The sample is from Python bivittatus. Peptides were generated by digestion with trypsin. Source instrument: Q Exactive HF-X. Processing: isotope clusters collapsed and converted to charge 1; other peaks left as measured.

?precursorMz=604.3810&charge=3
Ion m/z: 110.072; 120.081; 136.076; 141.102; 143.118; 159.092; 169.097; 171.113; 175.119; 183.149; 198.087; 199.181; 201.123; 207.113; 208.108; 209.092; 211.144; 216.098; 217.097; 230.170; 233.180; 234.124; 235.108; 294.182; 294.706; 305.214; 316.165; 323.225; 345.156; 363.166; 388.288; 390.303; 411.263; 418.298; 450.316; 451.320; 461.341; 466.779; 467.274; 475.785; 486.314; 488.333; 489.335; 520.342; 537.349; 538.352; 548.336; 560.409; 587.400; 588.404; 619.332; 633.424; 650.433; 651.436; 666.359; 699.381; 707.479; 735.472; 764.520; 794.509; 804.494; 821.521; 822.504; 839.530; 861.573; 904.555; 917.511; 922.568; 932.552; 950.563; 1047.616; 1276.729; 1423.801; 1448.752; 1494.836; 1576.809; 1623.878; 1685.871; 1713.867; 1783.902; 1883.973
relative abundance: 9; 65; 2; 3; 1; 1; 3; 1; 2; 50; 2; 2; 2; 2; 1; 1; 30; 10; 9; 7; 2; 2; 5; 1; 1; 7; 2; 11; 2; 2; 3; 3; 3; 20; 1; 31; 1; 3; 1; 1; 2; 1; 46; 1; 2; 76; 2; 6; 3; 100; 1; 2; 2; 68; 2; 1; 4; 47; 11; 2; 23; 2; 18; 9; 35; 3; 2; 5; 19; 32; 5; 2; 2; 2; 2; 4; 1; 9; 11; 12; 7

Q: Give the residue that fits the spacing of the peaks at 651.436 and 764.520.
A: Taking the difference yields 113.084, in agreement with leucine or isoleucine (L/I), residue mass 113.084.

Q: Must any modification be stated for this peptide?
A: Yes, report a TMTpro tag on the N-terminus and a TMTpro tag on K11.

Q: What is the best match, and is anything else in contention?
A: {"(+304.21)-LAVFSQPIISK(+304.21)": 0.99}

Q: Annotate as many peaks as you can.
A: immonium F at 120.081, int AV-CO at 143.118, int AV at 171.113, int PI-CO at 183.149, int SQ-H2O at 198.087, int IS at 201.123, int FS-CO at 207.113, int PI at 211.144, int SQ at 216.098, int FS-H2O at 217.097, int FS at 235.108, tag ion at 305.214, int FSQ-H2O at 345.156, int FSQ at 363.166, a1 at 390.303, int PIIS at 411.263, b1 at 418.298, y1 at 451.320, a2 at 461.341, y6-H2O++ at 486.314, b2 at 489.335, y2-H2O at 520.342, y2 at 538.352, a3 at 560.409, b3 at 588.404, y3-H2O at 633.424, y3 at 651.436, a4 at 707.479, b4 at 735.472, y4 at 764.520, a5 at 794.509, b5-H2O at 804.494, b5 at 822.504, y5 at 861.573, a6 at 922.568, b6-H2O at 932.552, b6 at 950.563, b7 at 1047.616

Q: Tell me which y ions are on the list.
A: y1, y2, y3, y4 and y5.

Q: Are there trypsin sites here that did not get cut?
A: Missed sites: 0.

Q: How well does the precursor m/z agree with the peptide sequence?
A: Using the theoretical m/z of 604.3811, one obtains an error of -0.1 ppm.